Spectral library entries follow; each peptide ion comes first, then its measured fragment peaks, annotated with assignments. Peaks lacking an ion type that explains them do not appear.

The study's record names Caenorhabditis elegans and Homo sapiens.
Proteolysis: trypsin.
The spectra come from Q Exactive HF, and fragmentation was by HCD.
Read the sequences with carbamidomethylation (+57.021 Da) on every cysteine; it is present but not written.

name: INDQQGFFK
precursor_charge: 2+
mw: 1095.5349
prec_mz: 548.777
mz_array: [84.0451, 84.0814, 86.0970, 87.0560, 88.0401, 101.0714, 120.0810, 129.1024, 130.0865, 147.1128, 200.1397, 211.1073, 228.1344, 294.1808, 441.2545, 498.2725, 609.3063, 626.3278, 737.3643, 869.4193, 983.4589]
intensity_array: [5, 16, 100, 4, 3, 5, 26, 18, 9, 16, 3, 6, 6, 9, 3, 9, 4, 4, 4, 8, 10]
label: ["imm(Q-17)", "imm(K-17)", "imm(L/I)", "imm(N)", "imm(D)", "imm(Q)", "imm(F)", "y1-18", "y1-17", "y1", "a2", "b2-17", "b2", "y2", "y3", "y4", "y5-17", "y5", "y6-17", "y7", "y8"]
Probability correct: 99%

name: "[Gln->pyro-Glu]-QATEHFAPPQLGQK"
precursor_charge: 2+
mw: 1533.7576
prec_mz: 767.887
mz_array: [110.0718, 120.0812, 129.1025, 130.0865, 147.1129, 169.0975, 171.1130, 226.1198, 258.1439, 285.1344, 323.1725, 332.1928, 436.2566, 445.2780, 522.2307, 550.2258, 561.8092, 621.3400, 669.3012, 670.3986, 697.2946, 838.4806, 985.5510, 1090.4984]
intensity_array: [89, 24, 47, 27, 54, 12, 17, 14, 23, 13, 18, 40, 13, 26, 55, 100, 16, 13, 30, 21, 68, 44, 25, 16]
label: ["imm(H)", "imm(F)", "y1-18", "y1-17", "y1", "AP internal", "LG internal", "PQ internal", "y2-17", "HF internal", "PPQ internal", "y3", "PPQL internal", "y4", "a5", "b5", "y10^2", "PPQLGQ internal", "a6", "y6", "b6", "y8", "y9", "b10"]
Probability correct: 98%